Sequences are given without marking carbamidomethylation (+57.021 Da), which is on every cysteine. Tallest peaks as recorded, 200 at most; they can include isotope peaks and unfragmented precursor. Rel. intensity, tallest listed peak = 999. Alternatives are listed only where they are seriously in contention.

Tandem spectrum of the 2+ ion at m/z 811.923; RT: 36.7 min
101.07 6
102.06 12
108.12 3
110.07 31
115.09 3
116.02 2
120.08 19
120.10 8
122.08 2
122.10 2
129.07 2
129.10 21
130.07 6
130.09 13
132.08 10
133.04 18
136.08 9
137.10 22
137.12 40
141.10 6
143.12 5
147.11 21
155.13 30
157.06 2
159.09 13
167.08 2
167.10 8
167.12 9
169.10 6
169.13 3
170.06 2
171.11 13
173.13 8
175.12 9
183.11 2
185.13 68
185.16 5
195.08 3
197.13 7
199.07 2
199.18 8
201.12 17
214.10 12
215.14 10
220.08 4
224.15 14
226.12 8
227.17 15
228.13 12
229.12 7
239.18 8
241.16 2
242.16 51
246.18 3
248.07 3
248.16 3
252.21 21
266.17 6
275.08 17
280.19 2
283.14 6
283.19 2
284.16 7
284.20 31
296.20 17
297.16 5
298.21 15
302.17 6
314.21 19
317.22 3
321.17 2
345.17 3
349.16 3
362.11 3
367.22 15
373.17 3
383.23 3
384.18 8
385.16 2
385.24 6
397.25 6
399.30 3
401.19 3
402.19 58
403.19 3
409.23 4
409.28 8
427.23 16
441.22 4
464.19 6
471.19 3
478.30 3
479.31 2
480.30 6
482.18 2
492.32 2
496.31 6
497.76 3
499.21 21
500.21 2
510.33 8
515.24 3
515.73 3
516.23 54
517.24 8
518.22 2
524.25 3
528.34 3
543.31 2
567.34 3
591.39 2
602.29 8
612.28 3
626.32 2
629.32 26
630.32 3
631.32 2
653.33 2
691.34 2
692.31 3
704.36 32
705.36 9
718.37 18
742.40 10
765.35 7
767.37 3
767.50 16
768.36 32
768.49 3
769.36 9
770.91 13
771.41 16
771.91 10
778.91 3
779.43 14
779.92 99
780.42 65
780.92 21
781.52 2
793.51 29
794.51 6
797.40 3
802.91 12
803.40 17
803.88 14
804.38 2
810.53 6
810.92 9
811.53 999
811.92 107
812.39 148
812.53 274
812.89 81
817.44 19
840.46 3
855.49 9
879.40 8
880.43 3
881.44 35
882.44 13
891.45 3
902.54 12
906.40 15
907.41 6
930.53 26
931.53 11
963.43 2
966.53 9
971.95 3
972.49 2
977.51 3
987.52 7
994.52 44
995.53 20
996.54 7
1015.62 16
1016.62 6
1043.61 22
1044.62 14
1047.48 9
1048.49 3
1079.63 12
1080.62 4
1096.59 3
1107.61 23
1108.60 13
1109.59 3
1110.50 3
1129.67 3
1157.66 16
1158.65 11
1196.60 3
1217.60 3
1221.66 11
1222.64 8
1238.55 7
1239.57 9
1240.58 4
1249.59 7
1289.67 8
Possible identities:
#1 R[+10.0083]IM[+15.9949]PEDIIINCSK[+8.0142] (near certain, 99%)
Modifications: a heavy SILAC label on R1, oxidation on M3 and a heavy SILAC label on K13
Formula: C55[13C]12H117N13[15N]6O22S2
Monoisotopic mass: 1621.8287 Da
Explained intensity: 30%
Cleavages seen: 9 of 12
Species: Homo sapiens
Measured neutral mass: 1621.831 Da
Order not fixed by the main ion series: R1-M3, P4-E5
Fragment assignments: prec++ 811.92, prec-CH4SO++ 779.92, prec-CH4SO++ 13C 780.42, y3+ 402.19, y4+ 516.23, y2+ 242.16, b8+ 994.52, y1-H2O+ 137.12, b7+ 881.44, b6-CH4SO+ 704.36, b6+ 768.36, y1+ 155.13, y5+ 629.32, b8-CH4SO+ 930.53, b9+ 1107.61, b9-CH4SO+ 1043.61, prec-CH4SO++ 13C2 780.92, a2+ 252.21, y4-NH3+ 499.21, b8+ 13C 995.53, b7-CH4SO+ 817.44, imm. C(cam) 133.04, prec-NH3++ 803.40, b3+ 427.23, b10-CH4SO+ 1157.66, y2-H2O+ 224.15, b9-CH4SO+ 13C 1044.62, b7+ 13C 882.44, imm. E 102.06, prec-H2O++ 802.91, b10-CH4SO+ 13C 1158.65, b8-CH4SO+ 13C 931.53, b10+ 1221.66, y6+ 742.40, b6+ 13C 769.36, y7+ 855.49, b6-CH4SO+ 13C 705.36, a8+ 966.53, y4+ 13C 517.24, y3-H2O+ 384.18, b8+ 13C2 996.54, b3-H2O+ 409.23, b7++ 441.22, y5+ 13C 630.32, y3+ 13C 403.19, y10+ 1196.60, b8++ 497.76, NCS internal 362.11, y3-NH3+ 385.16, b5+ 653.33, y4-NH3+ 13C 500.21, b11++ 691.34, y5+ 13C2 631.32

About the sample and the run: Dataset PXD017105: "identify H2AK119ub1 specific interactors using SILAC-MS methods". The sample was taken from Homo sapiens. Proteins were cut into peptides with trypsin. Acquisition details: instrument Q Exactive, fragmentation HCD.